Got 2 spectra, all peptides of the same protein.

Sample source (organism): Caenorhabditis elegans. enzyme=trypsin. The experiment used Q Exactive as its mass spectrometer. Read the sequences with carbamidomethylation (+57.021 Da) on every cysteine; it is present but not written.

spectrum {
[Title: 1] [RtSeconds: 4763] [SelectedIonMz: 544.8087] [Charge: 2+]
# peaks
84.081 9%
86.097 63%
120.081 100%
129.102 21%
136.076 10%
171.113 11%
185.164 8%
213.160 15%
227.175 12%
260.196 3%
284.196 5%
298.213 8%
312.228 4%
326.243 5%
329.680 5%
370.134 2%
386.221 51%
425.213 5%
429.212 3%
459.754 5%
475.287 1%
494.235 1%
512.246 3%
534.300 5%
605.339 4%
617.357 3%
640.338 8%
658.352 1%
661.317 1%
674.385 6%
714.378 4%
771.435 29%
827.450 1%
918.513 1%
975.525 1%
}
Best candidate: LGFPGAAQSKI - 0.99
What each peak is:
m/z 260.196: y2 +KI
m/z 475.287: y4 +QS
m/z 617.357: y6 +AA
m/z 674.385: y7 +G
m/z 771.435: y8 +P
m/z 386.221: y8(2+)
m/z 459.754: y9(2+) +F
m/z 975.525: y10 +G
m/z 171.113: b2 +LG
m/z 425.213: internal PGAAQ
m/z 512.246: internal PGAAQS
m/z 84.081: Imm-K-NH3
m/z 86.097: Imm-L/I
m/z 120.081: Imm-F

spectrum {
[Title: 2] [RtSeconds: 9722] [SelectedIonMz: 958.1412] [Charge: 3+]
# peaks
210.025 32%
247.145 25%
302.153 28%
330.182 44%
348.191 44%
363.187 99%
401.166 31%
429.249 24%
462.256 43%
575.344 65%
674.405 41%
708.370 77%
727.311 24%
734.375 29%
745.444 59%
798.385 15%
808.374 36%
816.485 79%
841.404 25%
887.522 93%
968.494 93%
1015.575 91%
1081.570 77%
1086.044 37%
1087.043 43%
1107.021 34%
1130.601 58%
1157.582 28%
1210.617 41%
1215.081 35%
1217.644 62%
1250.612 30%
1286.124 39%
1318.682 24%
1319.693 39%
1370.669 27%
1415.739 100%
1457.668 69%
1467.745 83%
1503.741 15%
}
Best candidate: KIYDFMGLLECSPTSDGAAAAVLVSEK - 0.99
What each peak is:
m/z 363.187: y3 +SEK
m/z 462.256: y4 +V
m/z 575.344: y5 +L
m/z 674.405: y6 +V
m/z 745.444: y7 +A
m/z 816.485: y8 +A
m/z 887.522: y9 +A
m/z 1015.575: y11 +GA
m/z 1130.601: y12 +D
m/z 1217.644: y13 +S
m/z 1318.682: y14 +T
m/z 1415.739: y15 +P
m/z 708.370: y15(2+)
m/z 798.385: b6
m/z 968.494: b8 +GL
m/z 1081.570: b9 +L
m/z 1210.617: b10 +E
m/z 1370.669: b11 +C
m/z 1457.668: b12 +S
m/z 302.153: internal MGL
m/z 401.166: internal PTSD

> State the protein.
Non-specific lipid-transfer protein-like 2 (daf-22, G5EDP2).

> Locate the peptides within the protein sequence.
KIYDFMGLLECSPTSDGAAAAVLVSEK (210-236), LGFPGAAQSKI (402-412).

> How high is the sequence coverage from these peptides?
38 of 412 residues (9%).